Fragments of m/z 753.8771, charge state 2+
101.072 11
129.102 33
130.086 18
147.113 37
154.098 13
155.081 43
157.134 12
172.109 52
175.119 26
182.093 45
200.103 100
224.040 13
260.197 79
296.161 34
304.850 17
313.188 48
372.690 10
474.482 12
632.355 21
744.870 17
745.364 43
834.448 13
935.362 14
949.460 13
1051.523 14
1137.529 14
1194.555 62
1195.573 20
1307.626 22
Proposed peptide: QAIGSTDAMKEDLK (99%)
Monoisotopic mass: 1505.7396 Da
Precursor error: +0.1 ppm
Explained intensity: 77%
Source protein: Trigger factor (tig, P80698)
Residues: 399-412
Protein's organism: Bacillus subtilis
Measured neutral mass: 1505.740 Da
Annotated peaks: 147.113 is y1 +K, 260.197 is y2 +L, 632.355 is y5 +KED, 834.448 is y7 +AM, 949.460 is y8 +D, 1137.529 is y10 +ST, 1194.555 is y11 +G, 1307.626 is y12 +I, 200.103 is b2 +QA, 313.188 is b3 +I, 129.102 is y1-18, 130.086 is y1-17, 182.093 is b2-18, 296.161 is b3-17, 101.072 is a1, 172.109 is a2, 744.870 is p-18^2, 745.364 is p-17^2

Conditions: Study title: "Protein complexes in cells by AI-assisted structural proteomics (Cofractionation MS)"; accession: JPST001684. Organism(s): Bacillus subtilis subsp. subtilis str. 168. Sample conditions: strain: 168. The protein sample was treated with trypsin for digestion. Instrument of acquisition: Q Exactive.